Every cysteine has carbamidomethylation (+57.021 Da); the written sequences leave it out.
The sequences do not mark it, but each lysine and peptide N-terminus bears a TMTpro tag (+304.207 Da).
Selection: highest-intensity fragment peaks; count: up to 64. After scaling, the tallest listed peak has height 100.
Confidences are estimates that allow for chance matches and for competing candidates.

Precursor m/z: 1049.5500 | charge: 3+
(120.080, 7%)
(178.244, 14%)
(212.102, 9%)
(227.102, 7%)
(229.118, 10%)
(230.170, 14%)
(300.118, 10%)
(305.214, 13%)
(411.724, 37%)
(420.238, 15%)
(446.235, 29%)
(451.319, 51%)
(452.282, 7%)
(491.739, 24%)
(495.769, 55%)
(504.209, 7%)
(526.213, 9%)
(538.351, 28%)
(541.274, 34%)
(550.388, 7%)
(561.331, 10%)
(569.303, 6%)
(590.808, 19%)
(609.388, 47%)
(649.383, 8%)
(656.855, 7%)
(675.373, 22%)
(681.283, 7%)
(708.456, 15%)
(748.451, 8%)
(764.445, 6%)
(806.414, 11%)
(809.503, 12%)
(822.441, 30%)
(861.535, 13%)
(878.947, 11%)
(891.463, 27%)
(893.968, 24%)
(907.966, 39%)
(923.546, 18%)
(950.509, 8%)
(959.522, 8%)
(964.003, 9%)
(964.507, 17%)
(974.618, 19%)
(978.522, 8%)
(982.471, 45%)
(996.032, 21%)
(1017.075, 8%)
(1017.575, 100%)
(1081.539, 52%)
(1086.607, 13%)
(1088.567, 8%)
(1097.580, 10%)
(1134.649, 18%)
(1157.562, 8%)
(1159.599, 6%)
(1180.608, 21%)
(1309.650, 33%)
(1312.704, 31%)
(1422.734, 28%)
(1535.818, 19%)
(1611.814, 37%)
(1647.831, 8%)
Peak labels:
m/z 451.319: y1 +K
m/z 538.351: y2 +S
m/z 609.388: y3 +A
m/z 708.456: y4 +V
m/z 809.503: y5 +T
m/z 923.546: y6 +N
m/z 1086.607: y7 +Y
m/z 1312.704: y9 +PE
m/z 656.855: y9 2+
m/z 1611.814: y12 +PSD
m/z 806.414: y12 2+
m/z 561.331: b2 +QQ
m/z 675.373: b3 +N
m/z 822.441: b4 +F
m/z 982.471: b5 +C
m/z 1081.539: b6 +V
m/z 1180.608: b7 +V
m/z 1309.650: b8 +E
m/z 1422.734: b9 +L
m/z 1535.818: b10 +L
m/z 227.102: int. PE
m/z 229.118: int. VE
m/z 300.118: int. PSD
m/z 504.209: int. PEYN
m/z 526.213: int. PSDPE
m/z 120.080: F immonium
m/z 305.214: cleaved tag
Leading candidate: QQNFCVVELLPSDPEYNTVASK
Posterior probability: 0.99
Other candidates: nothing close
Formula: C127[13C]14H222N30[15N]4O44S
Mass error: +1.0 ppm
Matched intensity: 47%
Bonds covered: 17 of 21
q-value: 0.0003
Protein match: Protein mono-ADP-ribosyltransferase PARP14 (PARP14, Q460N5)
Protein positions: 1614-1635
Species: Homo sapiens
Precursor neutral mass: 3145.628 Da
Order not fixed by the main ion series: Q1-Q2, P11-D13, P14-E15

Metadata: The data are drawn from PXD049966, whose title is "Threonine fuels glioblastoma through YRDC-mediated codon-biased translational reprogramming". Species sampled: Homo sapiens. Recorded for this sample: strain: GSC456; material: glioblastoma stem cells; health: glioblastoma; fraction: 04. The digesting enzyme was trypsin. Fragmentation by HCD; spectra measured on Orbitrap Fusion Lumos.